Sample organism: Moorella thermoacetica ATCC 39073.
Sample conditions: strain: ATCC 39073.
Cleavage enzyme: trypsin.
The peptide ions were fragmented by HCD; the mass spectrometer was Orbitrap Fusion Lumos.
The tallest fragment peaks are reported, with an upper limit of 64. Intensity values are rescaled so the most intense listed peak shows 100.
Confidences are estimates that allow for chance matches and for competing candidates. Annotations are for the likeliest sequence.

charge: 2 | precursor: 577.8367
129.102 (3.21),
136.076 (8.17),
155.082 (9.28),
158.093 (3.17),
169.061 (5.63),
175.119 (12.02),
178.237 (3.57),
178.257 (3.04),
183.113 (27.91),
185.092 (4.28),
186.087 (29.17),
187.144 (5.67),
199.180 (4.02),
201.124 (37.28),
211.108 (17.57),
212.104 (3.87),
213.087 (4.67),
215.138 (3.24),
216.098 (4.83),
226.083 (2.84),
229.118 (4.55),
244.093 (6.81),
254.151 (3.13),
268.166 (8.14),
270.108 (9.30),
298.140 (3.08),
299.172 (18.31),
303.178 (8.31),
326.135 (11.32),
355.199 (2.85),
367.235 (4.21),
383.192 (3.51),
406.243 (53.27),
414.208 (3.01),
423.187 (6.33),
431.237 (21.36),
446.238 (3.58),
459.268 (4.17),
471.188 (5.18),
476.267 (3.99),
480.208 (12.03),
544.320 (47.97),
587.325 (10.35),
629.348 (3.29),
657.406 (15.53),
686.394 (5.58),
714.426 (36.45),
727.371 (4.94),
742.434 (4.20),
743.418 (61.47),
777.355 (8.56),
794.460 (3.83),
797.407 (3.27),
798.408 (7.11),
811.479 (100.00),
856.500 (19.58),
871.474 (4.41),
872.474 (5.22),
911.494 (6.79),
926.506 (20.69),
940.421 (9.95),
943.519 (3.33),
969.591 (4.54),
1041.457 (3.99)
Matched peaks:
y7: 743.418
b2: 186.087
y8: 856.500
b3: 299.172
y1: 175.119
y5: 587.325
b2-NH3: 169.061
y6: 686.394
y9: 969.591
y4: 459.268
a2: 158.093
Best hit: ANLIGVQVQGR
How sure: 98%
Other contenders: none
PTMs: none; Calculated monoisotopic mass: 1153.6568 Da; Precursor mass error: +1.8 ppm; Matched intensity: 22%; Bond coverage: 7 of 10; Source protein: D-3-phosphoglycerate dehydrogenase (Moth_0020, Q2RMH9); Species: Moorella thermoacetica; Observed mass: 1153.659 Da; Specificity: one end was not made by the enzyme; Order not fixed by the main ion series: A1-N2, V8-G10